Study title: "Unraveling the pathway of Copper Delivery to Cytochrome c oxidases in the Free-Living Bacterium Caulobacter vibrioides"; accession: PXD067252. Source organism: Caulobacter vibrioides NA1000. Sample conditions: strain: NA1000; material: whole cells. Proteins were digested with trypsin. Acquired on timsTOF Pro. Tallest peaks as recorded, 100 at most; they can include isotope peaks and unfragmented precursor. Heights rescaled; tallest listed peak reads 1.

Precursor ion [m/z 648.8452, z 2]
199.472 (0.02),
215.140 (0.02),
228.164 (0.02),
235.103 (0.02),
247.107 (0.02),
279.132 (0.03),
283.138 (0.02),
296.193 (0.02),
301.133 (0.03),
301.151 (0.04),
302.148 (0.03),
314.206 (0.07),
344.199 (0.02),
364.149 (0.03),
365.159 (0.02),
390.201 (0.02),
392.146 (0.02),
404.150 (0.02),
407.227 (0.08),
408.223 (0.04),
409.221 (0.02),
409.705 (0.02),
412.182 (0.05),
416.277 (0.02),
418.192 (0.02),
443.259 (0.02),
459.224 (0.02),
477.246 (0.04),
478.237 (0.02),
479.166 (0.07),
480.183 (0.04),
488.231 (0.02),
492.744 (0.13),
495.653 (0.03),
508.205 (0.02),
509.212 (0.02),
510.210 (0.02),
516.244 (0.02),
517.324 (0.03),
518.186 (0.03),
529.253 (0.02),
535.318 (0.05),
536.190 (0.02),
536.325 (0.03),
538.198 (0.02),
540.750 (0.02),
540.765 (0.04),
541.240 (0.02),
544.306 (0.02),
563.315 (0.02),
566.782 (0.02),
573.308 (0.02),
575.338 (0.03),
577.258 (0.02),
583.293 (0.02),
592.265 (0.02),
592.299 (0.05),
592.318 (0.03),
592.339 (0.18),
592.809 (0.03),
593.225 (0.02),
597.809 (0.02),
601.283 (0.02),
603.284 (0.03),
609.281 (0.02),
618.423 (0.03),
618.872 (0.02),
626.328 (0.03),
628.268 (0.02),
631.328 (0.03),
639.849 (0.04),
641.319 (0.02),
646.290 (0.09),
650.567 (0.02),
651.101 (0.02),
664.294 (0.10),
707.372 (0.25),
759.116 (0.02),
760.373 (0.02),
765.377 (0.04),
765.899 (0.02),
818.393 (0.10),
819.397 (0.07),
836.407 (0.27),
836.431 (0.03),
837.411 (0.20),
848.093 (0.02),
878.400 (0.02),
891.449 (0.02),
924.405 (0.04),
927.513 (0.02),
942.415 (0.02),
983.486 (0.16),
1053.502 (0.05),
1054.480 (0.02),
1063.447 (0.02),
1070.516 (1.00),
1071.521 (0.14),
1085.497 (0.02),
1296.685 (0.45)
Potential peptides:
- LISFEDGKPYK [0.99]
Chemical formula: C61H93N13O18
Calculated mass: 1295.6762 Da
Explained intensity: 55%
Bonds covered: 8 of 10
Termini: one end was not made by the enzyme
Residues the ladder does not order: P9-K11
Peak labels: b3-H2O (296.193); internal-DGK (301.151); b3 (314.206); internal-SFE (364.149); y3-NH3 (390.201); internal-FED (392.146); y3 (407.227); y7-H2O^2 (409.705); b4-H2O (443.259); y4 (535.318); y4 M+1 (536.325); b10-H2O^2 (566.782); y10-H2O^2 (583.293); y10^2 (592.299); y5 (592.339); precursor-H2O^2 (639.849); y6 (707.372); y7-H2O (818.393); y7-H2O M+1 (819.397); y7 (836.407); y7 M+1 (837.411); y8 (983.486); y9-NH3 (1053.502); y9 (1070.516); y9 M+1 (1071.521)